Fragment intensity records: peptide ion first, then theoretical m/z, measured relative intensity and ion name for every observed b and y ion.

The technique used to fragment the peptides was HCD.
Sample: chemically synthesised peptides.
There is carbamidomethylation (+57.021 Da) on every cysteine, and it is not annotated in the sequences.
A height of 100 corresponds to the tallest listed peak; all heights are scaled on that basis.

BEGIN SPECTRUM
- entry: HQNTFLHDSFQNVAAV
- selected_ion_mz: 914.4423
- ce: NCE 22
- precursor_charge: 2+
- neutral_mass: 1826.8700
878.427 <4> b7
855.903 <92> b15²⁺
820.384 <100> b14²⁺
784.866 <92> b13²⁺
741.368 <8> b6
735.331 <38> b12²⁺
678.310 <8> b11²⁺
266.125 <4> b2
END SPECTRUM

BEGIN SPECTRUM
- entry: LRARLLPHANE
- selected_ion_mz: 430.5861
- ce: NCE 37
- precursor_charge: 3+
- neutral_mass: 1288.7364
820.552 <10> b7
723.499 <4> b6
610.415 <1> b5
571.849 <5> b10²⁺
514.827 <9> b9²⁺
497.331 <2> b4
479.309 <87> b8²⁺
410.779 <100> b7²⁺
362.253 <42> b6²⁺
305.711 <8> b5²⁺
270.192 <3> b2
262.103 <7> y2
249.169 <19> b4²⁺
148.060 <18> y1
END SPECTRUM

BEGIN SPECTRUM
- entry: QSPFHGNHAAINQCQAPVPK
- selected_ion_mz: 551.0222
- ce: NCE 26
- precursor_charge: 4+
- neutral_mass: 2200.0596
881.397 <12> b16²⁺
799.413 <38> y7
781.849 <9> b14²⁺
701.834 <25> b13²⁺
639.382 <53> y6
637.805 <50> b12²⁺
587.934 <6> b16³⁺
581.290 <9> y16³⁺
580.783 <9> b11²⁺
564.255 <6> b15³⁺
524.241 <22> b10²⁺
521.569 <9> b14³⁺
511.324 <53> y5
468.225 <22> b13³⁺
464.239 <9> y8²⁺
440.287 <50> y4
425.539 <19> b12³⁺
400.210 <9> y7²⁺
244.166 <100> y2
220.647 <9> y4²⁺
216.098 <3> b2
147.113 <9> y1
END SPECTRUM

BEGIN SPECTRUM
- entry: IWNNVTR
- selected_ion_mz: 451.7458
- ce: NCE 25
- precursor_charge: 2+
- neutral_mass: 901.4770
789.400 <45> y6
603.321 <100> y5
489.278 <11> y4
414.214 <1> b3
395.204 <10> y6²⁺
375.235 <4> y3
300.171 <19> b2
276.167 <5> y2
175.119 <3> y1
END SPECTRUM

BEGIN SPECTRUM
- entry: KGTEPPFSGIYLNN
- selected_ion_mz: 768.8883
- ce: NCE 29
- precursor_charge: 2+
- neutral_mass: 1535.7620
1404.716 <1> b13
1290.673 <33> b12
1177.589 <66> b11
1121.563 <19> y10
1024.510 <2> y9
1014.525 <100> b10
901.441 <40> b9
844.420 <13> b8
780.389 <3> y7
757.388 <17> b7
702.862 <3> b13²⁺
693.357 <2> y6
645.840 <11> b12²⁺
636.335 <5> y5
610.320 <4> b6
589.298 <25> b11²⁺
523.251 <16> y4
513.267 <5> b5
507.766 <18> b10²⁺
451.224 <7> b9²⁺
416.214 <48> b4
360.188 <25> y3
287.171 <3> b3
247.104 <95> y2
186.124 <2> b2
133.061 <30> y1
END SPECTRUM

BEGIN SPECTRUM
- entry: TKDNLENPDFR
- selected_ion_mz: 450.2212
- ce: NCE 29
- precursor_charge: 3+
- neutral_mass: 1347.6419
815.389 <2> b7
777.353 <3> y6
701.346 <6> b6
648.310 <24> y5
624.304 <1> y10²⁺
572.304 <15> b5
534.267 <51> y4
459.220 <15> b4
437.214 <18> y3
351.177 <3> b6²⁺
345.177 <4> b3
324.659 <3> y5²⁺
322.187 <100> y2
286.656 <1> b5²⁺
267.637 <65> y4²⁺
230.150 <6> b2
175.119 <7> y1
END SPECTRUM

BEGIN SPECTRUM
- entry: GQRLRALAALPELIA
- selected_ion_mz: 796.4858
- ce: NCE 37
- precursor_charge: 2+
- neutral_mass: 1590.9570
1389.833 <2> b13
1276.748 <3> b12
1250.783 <2> y12
1050.653 <4> b10
937.569 <3> b9
751.962 <9> b14²⁺
695.420 <27> b13²⁺
638.878 <100> b12²⁺
611.374 <1> b5
574.357 <6> b11²⁺
569.353 <2> y11²⁺
542.318 <4> y5
525.830 <14> b10²⁺
469.288 <11> b9²⁺
433.770 <3> b8²⁺
398.251 <2> b7²⁺
342.188 <3> b3
203.139 <5> y2
186.087 <1> b2
END SPECTRUM

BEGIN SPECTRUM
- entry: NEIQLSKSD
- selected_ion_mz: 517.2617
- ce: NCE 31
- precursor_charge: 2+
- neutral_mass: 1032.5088
790.430 <40> y7
677.346 <35> y6
598.320 <5> b5
549.288 <48> y5
485.235 <4> b4
436.204 <49> y4
395.719 <4> y7²⁺
357.177 <33> b3
349.172 <29> y3
244.093 <100> b2
221.077 <13> y2
134.045 <4> y1
END SPECTRUM

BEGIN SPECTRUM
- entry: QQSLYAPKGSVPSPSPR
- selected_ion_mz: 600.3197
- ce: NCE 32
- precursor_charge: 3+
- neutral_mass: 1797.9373
1179.648 <2> y12
1108.611 <9> y11
1011.558 <4> y10
883.463 <23> y9
835.947 <2> y16²⁺
826.442 <5> y8
771.917 <24> y15²⁺
739.410 <5> y7
728.401 <4> y14²⁺
691.341 <2> b6
672.351 <9> b13²⁺
671.859 <14> y13²⁺
640.341 <100> y6
590.328 <11> y12²⁺
554.809 <26> y11²⁺
543.289 <13> y5
506.283 <5> y10²⁺
456.257 <25> y4
370.208 <4> y7²⁺
359.204 <2> y3
344.156 <1> b3
320.674 <21> y6²⁺
272.172 <1> y2
257.124 <5> b2
228.632 <5> y4²⁺
175.119 <1> y1
END SPECTRUM

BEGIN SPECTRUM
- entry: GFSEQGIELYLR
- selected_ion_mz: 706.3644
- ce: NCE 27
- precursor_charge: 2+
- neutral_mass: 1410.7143
1207.632 <33> y10
1120.600 <17> y9
991.557 <51> y8
863.499 <100> y7
806.477 <18> y6
693.393 <52> y5
604.320 <7> y10²⁺
564.350 <20> y4
549.230 <6> b5
496.282 <7> y8²⁺
451.266 <21> y3
292.129 <8> b3
288.203 <14> y2
205.097 <18> b2
175.119 <13> y1
END SPECTRUM

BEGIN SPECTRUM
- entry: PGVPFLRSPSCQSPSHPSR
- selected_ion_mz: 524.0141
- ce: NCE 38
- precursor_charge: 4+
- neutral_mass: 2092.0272
920.450 <15> y16²⁺
895.438 <7> y8
871.923 <16> y15²⁺
799.393 <7> b15²⁺
798.389 <11> y14²⁺
767.379 <23> y7
680.347 <70> y6
583.295 <17> y5
496.263 <16> y4
384.193 <3> y7²⁺
359.204 <57> y3
340.677 <9> y6²⁺
254.150 <19> b3
248.635 <11> y4²⁺
175.119 <37> y1
155.081 <100> b2
END SPECTRUM

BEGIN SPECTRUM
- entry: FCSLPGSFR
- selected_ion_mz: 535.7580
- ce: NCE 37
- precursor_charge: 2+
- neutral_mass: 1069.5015
923.440 <13> y8
763.410 <80> y7
676.378 <14> y6
563.294 <100> y5
466.241 <7> y4
409.219 <2> y3
395.138 <10> b3
322.187 <3> y2
308.106 <17> b2
282.150 <10> y5²⁺
175.119 <13> y1
END SPECTRUM